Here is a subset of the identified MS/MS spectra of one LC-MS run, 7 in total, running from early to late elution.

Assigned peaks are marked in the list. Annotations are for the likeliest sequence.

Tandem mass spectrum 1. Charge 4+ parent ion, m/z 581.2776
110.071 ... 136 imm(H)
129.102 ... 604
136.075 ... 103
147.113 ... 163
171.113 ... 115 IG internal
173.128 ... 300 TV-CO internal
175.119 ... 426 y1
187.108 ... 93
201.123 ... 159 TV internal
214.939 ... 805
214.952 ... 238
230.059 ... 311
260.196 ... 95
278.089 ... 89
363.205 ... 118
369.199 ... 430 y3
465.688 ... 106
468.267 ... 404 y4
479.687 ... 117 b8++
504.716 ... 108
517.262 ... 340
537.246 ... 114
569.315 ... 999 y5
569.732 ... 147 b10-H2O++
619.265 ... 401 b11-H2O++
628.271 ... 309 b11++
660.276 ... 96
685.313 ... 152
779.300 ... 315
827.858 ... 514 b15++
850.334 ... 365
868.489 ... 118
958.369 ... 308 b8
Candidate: REDM(ox)TDGHPTVIGNDVTVGHR [good]
PTMs: oxidation on M4; Order not fixed by the main ion series: R1-H8, P9-V11, I12-D15, G19-H20

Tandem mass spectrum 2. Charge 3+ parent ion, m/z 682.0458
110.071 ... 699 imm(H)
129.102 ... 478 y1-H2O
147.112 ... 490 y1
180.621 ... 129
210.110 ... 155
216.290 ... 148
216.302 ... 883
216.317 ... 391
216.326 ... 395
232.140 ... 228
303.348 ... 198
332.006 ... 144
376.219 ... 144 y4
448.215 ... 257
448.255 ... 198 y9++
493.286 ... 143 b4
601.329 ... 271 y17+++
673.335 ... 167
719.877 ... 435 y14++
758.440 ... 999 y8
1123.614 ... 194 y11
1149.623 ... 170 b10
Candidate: KNHIIVSEVEHPATIASAK [good]
PTMs: none; Order not fixed by the main ion series: K1-N2, H3-I4, V6-E8, V9-E10, P12-I15, A16-A18

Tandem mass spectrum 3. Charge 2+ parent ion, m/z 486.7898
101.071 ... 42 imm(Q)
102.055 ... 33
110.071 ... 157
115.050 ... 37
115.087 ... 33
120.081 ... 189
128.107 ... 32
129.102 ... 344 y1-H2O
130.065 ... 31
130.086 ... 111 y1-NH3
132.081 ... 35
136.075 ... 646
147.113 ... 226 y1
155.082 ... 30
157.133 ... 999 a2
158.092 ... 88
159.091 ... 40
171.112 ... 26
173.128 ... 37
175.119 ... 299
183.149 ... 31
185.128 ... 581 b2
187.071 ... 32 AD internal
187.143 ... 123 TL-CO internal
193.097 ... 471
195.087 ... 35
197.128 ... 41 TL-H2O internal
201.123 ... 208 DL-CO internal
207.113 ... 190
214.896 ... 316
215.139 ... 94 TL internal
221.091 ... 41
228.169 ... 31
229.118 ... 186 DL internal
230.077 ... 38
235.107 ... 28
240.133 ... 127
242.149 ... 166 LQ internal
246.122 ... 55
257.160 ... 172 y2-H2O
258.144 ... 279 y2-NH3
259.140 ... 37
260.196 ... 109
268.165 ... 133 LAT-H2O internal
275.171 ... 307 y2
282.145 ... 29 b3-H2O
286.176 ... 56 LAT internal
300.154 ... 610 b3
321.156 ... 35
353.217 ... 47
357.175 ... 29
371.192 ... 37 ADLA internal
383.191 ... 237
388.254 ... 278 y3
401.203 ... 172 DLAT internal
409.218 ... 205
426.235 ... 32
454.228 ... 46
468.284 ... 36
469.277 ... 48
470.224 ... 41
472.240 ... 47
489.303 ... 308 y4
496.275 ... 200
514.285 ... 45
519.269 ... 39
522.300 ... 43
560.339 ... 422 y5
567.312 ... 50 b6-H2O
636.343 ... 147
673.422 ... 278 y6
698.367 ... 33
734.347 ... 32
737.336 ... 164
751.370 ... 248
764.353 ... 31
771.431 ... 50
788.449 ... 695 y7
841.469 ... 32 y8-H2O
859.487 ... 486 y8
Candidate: LADLATLQK [firm]
PTMs: none; Order not fixed by the main ion series: none

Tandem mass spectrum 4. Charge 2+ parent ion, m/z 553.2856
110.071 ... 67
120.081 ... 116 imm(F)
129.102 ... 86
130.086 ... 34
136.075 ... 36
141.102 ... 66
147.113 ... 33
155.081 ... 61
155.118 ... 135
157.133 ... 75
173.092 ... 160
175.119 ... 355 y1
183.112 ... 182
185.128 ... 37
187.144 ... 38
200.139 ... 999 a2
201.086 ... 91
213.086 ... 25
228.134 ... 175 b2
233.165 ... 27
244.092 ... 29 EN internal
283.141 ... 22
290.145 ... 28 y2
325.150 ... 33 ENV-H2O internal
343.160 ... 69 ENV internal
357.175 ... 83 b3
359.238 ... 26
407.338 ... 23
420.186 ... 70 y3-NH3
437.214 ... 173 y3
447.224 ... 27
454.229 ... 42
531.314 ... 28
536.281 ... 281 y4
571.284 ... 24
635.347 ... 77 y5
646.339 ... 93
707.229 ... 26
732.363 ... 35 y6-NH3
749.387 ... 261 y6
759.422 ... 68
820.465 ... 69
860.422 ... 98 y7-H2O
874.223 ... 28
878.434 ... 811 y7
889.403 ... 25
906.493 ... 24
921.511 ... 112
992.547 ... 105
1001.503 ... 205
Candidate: NIENVVFDR [firm]
PTMs: none; Order not fixed by the main ion series: N1-I2

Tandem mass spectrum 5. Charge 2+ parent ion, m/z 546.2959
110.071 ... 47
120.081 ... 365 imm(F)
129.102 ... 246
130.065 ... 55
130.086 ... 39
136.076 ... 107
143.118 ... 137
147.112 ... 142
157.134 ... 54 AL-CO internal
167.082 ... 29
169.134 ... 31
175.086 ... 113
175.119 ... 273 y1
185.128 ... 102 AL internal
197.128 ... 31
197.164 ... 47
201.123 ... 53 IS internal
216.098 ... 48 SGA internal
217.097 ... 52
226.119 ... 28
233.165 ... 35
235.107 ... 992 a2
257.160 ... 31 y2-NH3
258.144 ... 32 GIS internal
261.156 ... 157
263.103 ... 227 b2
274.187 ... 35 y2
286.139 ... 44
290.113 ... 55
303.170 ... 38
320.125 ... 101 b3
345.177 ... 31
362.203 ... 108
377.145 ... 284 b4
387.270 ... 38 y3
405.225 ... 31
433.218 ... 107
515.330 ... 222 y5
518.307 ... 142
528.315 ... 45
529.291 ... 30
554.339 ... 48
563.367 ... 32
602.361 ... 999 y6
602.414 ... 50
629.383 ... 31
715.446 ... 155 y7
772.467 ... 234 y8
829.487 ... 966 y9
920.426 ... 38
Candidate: DFGGISGALVR [firm]
PTMs: none; Order not fixed by the main ion series: D1-F2, G7-A8

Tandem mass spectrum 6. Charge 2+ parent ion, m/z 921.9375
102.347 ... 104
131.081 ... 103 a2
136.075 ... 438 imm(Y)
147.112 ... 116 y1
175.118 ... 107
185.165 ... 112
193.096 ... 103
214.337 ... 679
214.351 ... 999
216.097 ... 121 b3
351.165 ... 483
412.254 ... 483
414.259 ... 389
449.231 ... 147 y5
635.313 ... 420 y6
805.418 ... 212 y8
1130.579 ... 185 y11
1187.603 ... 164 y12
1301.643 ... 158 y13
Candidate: SAGYYNGPIDGIWGSASK [good]
PTMs: none; Order not fixed by the main ion series: S1-G3, P8-D10, G11-I12, G14-S17

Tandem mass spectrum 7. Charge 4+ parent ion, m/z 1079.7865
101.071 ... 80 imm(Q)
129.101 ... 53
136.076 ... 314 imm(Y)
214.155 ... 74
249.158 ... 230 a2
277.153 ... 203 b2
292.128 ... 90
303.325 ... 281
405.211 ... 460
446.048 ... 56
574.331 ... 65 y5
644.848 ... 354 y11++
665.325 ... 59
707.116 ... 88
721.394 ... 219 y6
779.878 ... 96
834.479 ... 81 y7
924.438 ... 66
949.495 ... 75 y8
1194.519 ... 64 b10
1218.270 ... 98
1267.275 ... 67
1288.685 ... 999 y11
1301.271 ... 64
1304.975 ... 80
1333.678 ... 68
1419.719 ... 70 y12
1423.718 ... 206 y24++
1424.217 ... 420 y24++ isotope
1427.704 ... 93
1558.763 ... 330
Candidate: IYELM(ox)NAVDEYIPEPVRETDKDFLMPIEDIFTIQGR [good]
PTMs: oxidation on M5; Order not fixed by the main ion series: I1-Y2, E3-E10, Y11-I12, P13-L24, P26-E28, T32-R36

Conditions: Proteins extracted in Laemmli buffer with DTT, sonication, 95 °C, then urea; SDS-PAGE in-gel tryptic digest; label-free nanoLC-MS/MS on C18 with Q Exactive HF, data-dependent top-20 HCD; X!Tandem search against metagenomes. Sample conditions: organism: microbial mat metagenome (Epsilon- and Gammaproteobacteria); material: filamentous microbial biofilm; setting: shallow-water marine gas vent, about 3 m depth; extract: total protein, Laemmli buffer and urea, in-gel trypsin digest; method: label-free nanoLC-MS/MS, C18, Q Exactive HF, data-dependent acquisition. Digest: trypsin.